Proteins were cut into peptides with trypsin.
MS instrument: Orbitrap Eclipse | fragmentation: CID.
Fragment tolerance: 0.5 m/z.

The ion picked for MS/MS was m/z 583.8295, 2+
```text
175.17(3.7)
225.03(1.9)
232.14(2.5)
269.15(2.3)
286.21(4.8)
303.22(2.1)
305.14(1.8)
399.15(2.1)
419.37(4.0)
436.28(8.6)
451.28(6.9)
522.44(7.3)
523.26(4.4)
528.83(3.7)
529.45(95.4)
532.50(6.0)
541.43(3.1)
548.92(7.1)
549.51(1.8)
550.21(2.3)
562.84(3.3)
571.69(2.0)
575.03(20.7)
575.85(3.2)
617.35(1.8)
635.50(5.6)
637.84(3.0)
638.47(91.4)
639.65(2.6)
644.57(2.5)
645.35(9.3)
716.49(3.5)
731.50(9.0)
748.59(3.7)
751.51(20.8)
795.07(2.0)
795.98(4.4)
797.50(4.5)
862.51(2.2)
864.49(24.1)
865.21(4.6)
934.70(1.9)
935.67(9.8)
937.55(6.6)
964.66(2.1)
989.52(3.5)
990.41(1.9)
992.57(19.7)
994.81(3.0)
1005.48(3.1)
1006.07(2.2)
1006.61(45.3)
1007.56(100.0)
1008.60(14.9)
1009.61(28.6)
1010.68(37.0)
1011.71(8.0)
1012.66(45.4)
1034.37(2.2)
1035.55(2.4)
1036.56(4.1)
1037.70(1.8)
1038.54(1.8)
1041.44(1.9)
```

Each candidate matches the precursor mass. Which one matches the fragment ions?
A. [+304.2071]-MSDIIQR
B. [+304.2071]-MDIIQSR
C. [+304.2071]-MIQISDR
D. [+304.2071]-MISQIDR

[+304.2071]-MSDIIQR, labeled A. Matched b and y ions: 11 for A, 4 for B, 5 for C and 5 for D.

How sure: 99%
Matched peaks:
175.17: y1+
303.22: y2+
529.45: y4+
644.57: y5+
731.50: y6+
436.28: b1+
638.47: b3+
751.51: b4+
864.49: b5+
992.57: b6+
286.21: y2-NH3+
964.66: a6+
575.03: p-H2O++
639.65: b3+ isotope